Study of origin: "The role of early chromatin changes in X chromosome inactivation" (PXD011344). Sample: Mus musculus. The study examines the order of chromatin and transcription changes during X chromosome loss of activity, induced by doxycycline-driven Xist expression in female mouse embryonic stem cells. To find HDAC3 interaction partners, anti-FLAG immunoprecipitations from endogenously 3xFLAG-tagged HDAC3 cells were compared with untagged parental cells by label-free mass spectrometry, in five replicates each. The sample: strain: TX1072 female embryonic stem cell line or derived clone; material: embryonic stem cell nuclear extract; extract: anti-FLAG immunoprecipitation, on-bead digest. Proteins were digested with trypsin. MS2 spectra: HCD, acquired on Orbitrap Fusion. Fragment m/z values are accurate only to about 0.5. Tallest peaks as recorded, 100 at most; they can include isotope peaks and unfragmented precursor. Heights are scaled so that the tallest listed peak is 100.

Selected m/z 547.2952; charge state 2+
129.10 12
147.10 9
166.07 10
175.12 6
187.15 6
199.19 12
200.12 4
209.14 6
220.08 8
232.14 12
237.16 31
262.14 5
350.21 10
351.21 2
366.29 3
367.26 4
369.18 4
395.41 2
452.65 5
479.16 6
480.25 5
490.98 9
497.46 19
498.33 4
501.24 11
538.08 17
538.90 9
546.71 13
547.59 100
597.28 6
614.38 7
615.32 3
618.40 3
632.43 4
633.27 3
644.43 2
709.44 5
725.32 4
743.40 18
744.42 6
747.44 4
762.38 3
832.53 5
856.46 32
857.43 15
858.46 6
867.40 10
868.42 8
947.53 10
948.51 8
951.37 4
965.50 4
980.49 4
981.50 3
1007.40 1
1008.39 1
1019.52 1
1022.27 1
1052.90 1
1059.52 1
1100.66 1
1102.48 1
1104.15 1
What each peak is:
- 147.10: y1+
- 262.14: y2+
- 597.28: y5+
- 867.40: y7+
- 980.49: y8+
- 490.98: y8++
- 497.46: b4+
- 644.43: b5+
- 832.53: b7+
- 947.53: b8+
- 129.10: y1-H2O+
- 209.14: b2-H2O+
- 199.19: a2+
- 538.08: p-H2O++
- 498.33: b4+ isotope
- 948.51: b8+ isotope
- 981.50: y8+ isotope
Possible peptides:
  LLNRFGMDK: high, 95%
Mods: none
Formula: C48H80N14O13S
Precursor mass error: +0.8 ppm
Intensity explained: 27%
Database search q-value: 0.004
Source protein: Large ribosomal subunit protein uL18 (Rpl5, P47962)
Taxon: Mus musculus
Residues the ladder does not order: N3-R4, G6-M7